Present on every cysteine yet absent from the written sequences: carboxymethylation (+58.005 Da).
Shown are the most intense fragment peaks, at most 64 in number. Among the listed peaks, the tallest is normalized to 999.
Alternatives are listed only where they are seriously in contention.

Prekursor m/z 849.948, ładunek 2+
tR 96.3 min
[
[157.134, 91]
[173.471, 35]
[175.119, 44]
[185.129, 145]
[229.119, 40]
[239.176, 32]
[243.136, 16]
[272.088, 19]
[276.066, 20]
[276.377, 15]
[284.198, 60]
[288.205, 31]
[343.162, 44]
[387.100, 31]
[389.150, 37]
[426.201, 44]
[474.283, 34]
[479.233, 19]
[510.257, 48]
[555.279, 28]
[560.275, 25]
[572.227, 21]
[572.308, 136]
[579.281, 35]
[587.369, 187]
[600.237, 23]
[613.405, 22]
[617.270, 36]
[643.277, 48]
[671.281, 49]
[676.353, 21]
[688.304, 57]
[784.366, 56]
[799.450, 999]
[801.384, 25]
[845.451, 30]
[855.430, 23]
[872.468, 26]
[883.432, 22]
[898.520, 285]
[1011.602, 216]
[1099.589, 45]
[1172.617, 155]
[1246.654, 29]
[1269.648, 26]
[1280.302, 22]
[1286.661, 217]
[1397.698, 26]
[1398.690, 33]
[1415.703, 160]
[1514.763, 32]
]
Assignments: y1 +R at 175.119, y2 +I at 288.205, y3 +W at 474.283, y4 +L at 587.369, y6 +PD at 799.450, y7 +V at 898.520, y8 +L at 1011.602, y9 +C at 1172.617, y10 +N at 1286.661, y11 +E at 1415.703, y12 +V at 1514.763, b2 +AL at 185.129, b3 +V at 284.198, b6 +ENC at 688.304, b7 +L at 801.384, y11-18 at 1397.698, y11-17 at 1398.690, b5-17 at 510.257, b8-17 at 883.432, a2 at 157.134, internal VE at 229.119, internal NC at 276.066, internal VEN at 343.162, internal NCL at 389.150
Peptide matches:
1) ALVENCLVPDLWIR, 99%
Modified residues: only the fixed ones
Elemental formula: C77H123N19O22S
Calculated mass: 1697.8811 Da
Explained intensity: 77%
Cleavages seen: 11 of 13
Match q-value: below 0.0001
Source protein: Spliceosome associated factor 3, U4/U6 recycling protein (Sart3, Q9JLI8)
Location: 337-350
Precursor neutral mass: 1697.881 Da

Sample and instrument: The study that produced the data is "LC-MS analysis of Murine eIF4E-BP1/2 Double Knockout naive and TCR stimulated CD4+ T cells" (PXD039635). organism=Mus musculus. Sample conditions: material: CD4+ T cells. Peptides were generated by digestion with trypsin. Instrument for these spectra: Orbitrap Fusion.